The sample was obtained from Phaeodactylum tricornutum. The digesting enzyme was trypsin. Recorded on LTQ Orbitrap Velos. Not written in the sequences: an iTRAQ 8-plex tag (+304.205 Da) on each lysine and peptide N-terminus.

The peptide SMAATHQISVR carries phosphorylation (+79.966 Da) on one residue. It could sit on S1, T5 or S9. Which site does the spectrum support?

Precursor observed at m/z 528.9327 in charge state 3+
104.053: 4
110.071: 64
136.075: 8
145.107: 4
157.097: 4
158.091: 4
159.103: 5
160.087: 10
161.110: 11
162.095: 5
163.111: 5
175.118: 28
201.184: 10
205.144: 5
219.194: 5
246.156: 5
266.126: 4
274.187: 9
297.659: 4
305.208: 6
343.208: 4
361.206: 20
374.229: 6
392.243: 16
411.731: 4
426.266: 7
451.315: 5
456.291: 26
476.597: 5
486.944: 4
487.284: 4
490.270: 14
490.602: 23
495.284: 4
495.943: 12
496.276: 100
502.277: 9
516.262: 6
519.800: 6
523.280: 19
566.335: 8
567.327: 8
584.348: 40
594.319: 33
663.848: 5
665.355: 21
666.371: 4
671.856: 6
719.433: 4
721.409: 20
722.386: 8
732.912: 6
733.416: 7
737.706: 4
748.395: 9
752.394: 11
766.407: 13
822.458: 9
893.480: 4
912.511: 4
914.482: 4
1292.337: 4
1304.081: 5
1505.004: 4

A modification at S9 accounts for b7²⁺ at 516.262 and b5 at 766.407, whereas one at T5 does not. b2 at 523.280, b3 at 594.319 and b4 at 665.355 will fit S9 but will not fit S1. site: S9 | peptide: SMAATHQIS[Phospho]VR.

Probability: 99%
Identified fragments:
| m/z | ion |
|---|---|
| 175.118 | y1 |
| 274.187 | y2 |
| 392.243 | b1 |
| 523.280 | b2 |
| 594.319 | b3 |
| 665.355 | b4 |
| 766.407 | b5 |
| 516.262 | b7²⁺ |
| 158.091 | y1-NH3 |
| 343.208 | y3-H3PO4 |
| 456.291 | y4-H3PO4 |
| 584.348 | y5-H3PO4 |
| 721.409 | y6-H3PO4 |
| 361.206 | y6-H3PO4²⁺ |
| 822.458 | y7-H3PO4 |
| 411.731 | y7-H3PO4²⁺ |
| 893.480 | y8-H3PO4 |
| 748.395 | b5-H2O |
| 495.284 | a2 |
| 496.276 | p-H3PO4³⁺ |
| 104.053 | imm(M) |
| 110.071 | imm(H) |